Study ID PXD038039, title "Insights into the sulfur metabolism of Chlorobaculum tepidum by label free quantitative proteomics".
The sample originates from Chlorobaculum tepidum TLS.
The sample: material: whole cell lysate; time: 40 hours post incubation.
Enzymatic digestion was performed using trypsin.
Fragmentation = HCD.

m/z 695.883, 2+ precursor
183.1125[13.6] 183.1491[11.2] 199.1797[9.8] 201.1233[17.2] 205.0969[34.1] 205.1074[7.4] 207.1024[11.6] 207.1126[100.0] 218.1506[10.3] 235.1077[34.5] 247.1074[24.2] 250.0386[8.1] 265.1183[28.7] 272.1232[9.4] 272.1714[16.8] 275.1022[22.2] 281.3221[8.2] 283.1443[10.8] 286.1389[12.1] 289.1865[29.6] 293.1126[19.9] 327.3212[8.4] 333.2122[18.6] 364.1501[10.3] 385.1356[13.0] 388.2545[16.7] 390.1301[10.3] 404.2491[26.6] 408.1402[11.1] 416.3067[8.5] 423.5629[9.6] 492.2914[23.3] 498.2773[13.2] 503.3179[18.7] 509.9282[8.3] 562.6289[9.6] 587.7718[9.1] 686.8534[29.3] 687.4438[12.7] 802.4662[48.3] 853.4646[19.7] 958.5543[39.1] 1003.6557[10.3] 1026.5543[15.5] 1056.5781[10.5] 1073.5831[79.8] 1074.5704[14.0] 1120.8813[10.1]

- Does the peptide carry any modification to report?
  No modifications to list.

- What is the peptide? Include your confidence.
  #1 GFIDGVDAIVASVK, 0.99

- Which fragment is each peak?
  205.0969 -> b2+; 272.1232 -> int. DGV; 286.1389 -> int. IDG; 333.2122 -> y3+; 404.2491 -> y4+; 503.3179 -> y5+; 687.4438 -> y7+; 802.4662 -> y8+; 958.5543 -> y10+; 1073.5831 -> y11+

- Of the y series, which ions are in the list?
  y3, y4, y5, y7, y8, y10 and y11.

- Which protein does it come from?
  TPM domain-containing protein (CT1790, Q8KBJ7), residues 169 to 182.

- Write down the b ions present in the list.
  b2.

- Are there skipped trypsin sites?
  There are none.